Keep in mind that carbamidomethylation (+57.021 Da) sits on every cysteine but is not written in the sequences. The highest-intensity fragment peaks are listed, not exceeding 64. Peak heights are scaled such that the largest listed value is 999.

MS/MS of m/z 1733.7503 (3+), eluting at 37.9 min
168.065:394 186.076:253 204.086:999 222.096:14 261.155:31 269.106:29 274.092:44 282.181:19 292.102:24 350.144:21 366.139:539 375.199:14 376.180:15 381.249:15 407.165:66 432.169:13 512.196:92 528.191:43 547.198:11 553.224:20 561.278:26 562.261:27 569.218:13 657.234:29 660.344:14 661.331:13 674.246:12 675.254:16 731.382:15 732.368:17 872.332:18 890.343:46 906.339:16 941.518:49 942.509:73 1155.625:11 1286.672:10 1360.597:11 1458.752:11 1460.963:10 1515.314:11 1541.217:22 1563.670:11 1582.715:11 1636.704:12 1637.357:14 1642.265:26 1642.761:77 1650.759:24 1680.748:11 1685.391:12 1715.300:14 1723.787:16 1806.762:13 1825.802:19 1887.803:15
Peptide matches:
- MHYDQSQPPYYNVTAMNVPIAVWNGGK plus an N-glycan near 2118 Da; its composition is open, taking the precursor as the M+1 isotope peak	very likely
Precursor neutral mass: 5198.229 Da
Peak annotations: oxonium HexNAc-2H2O 168.065, oxonium HexNAc-H2O 186.076, oxonium HexNAc 204.086, y3 261.155, b2 269.106, int(PIA) 282.181, oxonium HexHexNAc 366.139, y4 375.199, int(VPIA) 381.249, b3 432.169, oxonium HexHexNAcFuc 512.196, oxonium Hex2HexNAc 528.191, b4 547.198, y5 561.278, y6 660.344, b5 675.254, y7 731.382, b7-18 872.332, b7 890.343, y9 941.518, Y1(2+) 1642.265, Y1(2+) iso1 1642.761, Y1+Fuc(2+) 1715.300

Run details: Digestion protease: trypsin. Frag. method: HCD.